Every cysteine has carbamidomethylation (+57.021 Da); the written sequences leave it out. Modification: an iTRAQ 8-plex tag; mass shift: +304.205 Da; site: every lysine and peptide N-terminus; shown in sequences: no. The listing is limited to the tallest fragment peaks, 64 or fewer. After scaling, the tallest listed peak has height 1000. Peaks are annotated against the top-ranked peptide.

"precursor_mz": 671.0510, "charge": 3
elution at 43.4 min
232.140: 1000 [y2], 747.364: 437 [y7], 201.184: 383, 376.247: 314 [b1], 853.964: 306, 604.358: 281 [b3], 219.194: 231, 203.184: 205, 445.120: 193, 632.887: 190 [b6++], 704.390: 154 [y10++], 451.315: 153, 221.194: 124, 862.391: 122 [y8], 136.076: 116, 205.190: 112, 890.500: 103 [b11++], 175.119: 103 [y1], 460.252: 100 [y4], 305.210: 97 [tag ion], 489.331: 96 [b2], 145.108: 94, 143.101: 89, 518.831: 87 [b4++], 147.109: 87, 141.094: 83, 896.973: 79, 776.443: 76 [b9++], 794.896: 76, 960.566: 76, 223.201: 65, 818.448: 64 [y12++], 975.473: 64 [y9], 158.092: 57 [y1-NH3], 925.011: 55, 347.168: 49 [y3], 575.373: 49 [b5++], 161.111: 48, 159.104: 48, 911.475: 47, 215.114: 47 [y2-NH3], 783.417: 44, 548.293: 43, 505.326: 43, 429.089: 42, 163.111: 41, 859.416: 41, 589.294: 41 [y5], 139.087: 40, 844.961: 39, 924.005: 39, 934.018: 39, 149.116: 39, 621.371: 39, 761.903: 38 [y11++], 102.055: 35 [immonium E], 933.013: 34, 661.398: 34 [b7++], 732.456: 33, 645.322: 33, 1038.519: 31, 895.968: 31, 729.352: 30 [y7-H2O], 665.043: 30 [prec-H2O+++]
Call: ALDKLDGTEIN[+0.9840]GR
Reliability: 90%
Precursor error: +5.2 ppm | Precursor neutral mass: 2010.131 Da | Order taken from the database: none

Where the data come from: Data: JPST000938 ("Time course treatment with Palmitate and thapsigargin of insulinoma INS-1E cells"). Sample species: Rattus rattus. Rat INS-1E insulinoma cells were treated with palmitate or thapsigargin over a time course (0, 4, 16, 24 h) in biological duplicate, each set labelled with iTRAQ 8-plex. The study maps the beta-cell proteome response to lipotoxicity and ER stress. Sample details: material: INS-1E insulinoma cells; strain: INS-1E. The proteins were cleaved with trypsin. The fragmentation method was HCD, and the measurements were made on LTQ Orbitrap Velos.